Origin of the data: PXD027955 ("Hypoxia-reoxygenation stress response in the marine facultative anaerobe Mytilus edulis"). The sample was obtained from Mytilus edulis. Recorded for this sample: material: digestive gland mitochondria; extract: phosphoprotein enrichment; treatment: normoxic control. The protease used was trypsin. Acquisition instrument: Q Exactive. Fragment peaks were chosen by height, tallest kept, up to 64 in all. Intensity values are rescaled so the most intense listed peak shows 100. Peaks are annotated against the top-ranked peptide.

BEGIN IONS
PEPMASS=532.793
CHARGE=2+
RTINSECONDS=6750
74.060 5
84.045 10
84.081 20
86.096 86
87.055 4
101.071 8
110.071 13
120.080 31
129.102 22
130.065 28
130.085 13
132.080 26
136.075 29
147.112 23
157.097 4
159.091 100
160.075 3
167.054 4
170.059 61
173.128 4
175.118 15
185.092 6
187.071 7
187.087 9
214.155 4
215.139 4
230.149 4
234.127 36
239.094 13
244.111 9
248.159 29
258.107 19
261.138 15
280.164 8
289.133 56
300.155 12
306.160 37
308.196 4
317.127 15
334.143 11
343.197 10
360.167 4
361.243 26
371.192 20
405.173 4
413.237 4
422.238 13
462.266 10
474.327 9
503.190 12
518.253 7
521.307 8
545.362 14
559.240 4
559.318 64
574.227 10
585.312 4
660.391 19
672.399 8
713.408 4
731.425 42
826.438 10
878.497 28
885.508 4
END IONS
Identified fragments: y1 at 147.112; y2 at 248.159; y3 at 361.243; y4 at 474.327; y5 at 545.362; y6 at 660.391; y7 at 731.425; y8 at 878.497; y1-H2O at 129.102; y1-NH3 at 130.085; y2-H2O at 230.149; a2 at 306.160; internal AD at 187.071; internal LT at 215.139; internal ADA at 258.107; internal DAL at 300.155; internal ADAL at 371.192; internal FADA at 405.173; internal DALL at 413.237; imm(T) at 74.060; imm(K-NH3) at 84.081; imm(L/I) at 86.096; imm(F) at 120.080; imm(W) at 159.091
Shortlist:
* WFADALLTK 99%
Formula: C52H77N11O13
Calculated mass: 1063.5702 Da
Intensity explained: 51%
Backbone bonds with an ion: 8 of 8
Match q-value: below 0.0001
Protein match: Large ribosomal subunit protein bL32m (MEDL_62469, A0A8S3V3A2)
Neutral mass: 1063.571 Da